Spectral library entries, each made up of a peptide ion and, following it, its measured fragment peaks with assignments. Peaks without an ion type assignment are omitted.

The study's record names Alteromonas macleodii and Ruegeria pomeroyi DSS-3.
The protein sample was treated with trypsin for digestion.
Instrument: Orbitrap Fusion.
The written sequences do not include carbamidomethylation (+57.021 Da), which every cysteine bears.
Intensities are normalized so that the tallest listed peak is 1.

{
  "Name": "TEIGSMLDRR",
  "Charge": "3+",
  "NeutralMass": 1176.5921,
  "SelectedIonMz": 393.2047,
  "mzs": [166.113,171.112,175.119,203.102,213.087,215.139,231.097,243.133,313.210,314.190,331.220,389.208,408.709,417.716,429.220,446.244,465.252,474.258,529.773,538.778,542.305,673.343,760.378,817.398],
  "intensities": [0.397,0.103,0.515,0.984,0.064,0.250,0.426,0.261,0.079,0.166,0.371,0.103,0.062,0.762,0.122,0.098,0.061,1.000,0.128,0.185,0.180,0.088,0.074,0.255],
  "annotation": ["y2++","IG internal","y1","a2","b2-H2O","EI-CO internal","b2","EI internal","y2-H2O","y2-NH3","y2","y6++","y7-H2O++","y7++","y3-NH3","y3","y8-H2O++","y8++","y9-H2O++","y9++","y4-NH3","y5-NH3","y6-NH3","y7-NH3"]
}
ID confidence: 99%

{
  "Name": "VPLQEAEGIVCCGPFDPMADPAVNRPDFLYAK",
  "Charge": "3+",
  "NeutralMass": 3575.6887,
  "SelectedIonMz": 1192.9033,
  "mzs": [169.133,183.149,197.129,211.144,218.150,229.100,258.109,310.213,321.069,329.148,339.203,360.155,381.213,415.164,417.176,438.270,468.246,567.314,638.352,641.364,668.325,695.877,767.394,824.413,853.449,902.956,909.510,937.496,1036.569,1123.589,1320.607,1321.105,1390.748,1413.640,1505.759,1772.790,1804.903],
  "intensities": [0.176,0.107,0.228,0.102,0.187,0.086,0.117,0.068,0.066,0.066,0.404,0.213,0.195,0.247,0.162,0.194,0.264,0.152,0.115,0.204,0.143,0.859,0.166,0.157,0.087,0.559,0.079,0.388,0.210,0.105,0.072,0.172,1.000,0.072,0.172,0.079,0.543],
  "annotation": ["a2","PL-CO internal","b2","PL internal","y2","PM internal","QE internal","b3","CC internal","QEA internal","PLQ internal","PFD internal","y3","DPMA internal","GPFD internal","b4","PLQE internal","b5","b6","y5","PLQEAE internal","y12++","b7","b8","y7","y16++","a9","b9","b10","y9","y23++","y23++ 13C","y12","b13","y13","b16","y16"]
}
ID confidence: 98%

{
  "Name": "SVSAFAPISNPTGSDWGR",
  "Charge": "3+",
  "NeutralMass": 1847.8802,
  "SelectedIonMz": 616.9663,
  "mzs": [159.091,159.113,169.097,175.119,187.107,232.140,256.129,280.165,298.176,306.144,327.165,377.179,418.220,438.202,474.237,677.298,778.346,857.393,875.398,1286.613],
  "intensities": [0.260,1.000,0.102,0.321,0.376,0.232,0.192,0.096,0.174,0.264,0.162,0.093,0.442,0.177,0.118,0.327,0.254,0.168,0.712,0.171],
  "annotation": ["imm(W)","a2","b2-H2O","y1","b2","y2","b3-H2O","PIS-H2O internal","PIS internal","SAF internal","b4-H2O","SAFA internal","y3","y8++","b5-H2O","y6","y7","y8-H2O","y8","y12"]
}
ID confidence: 99%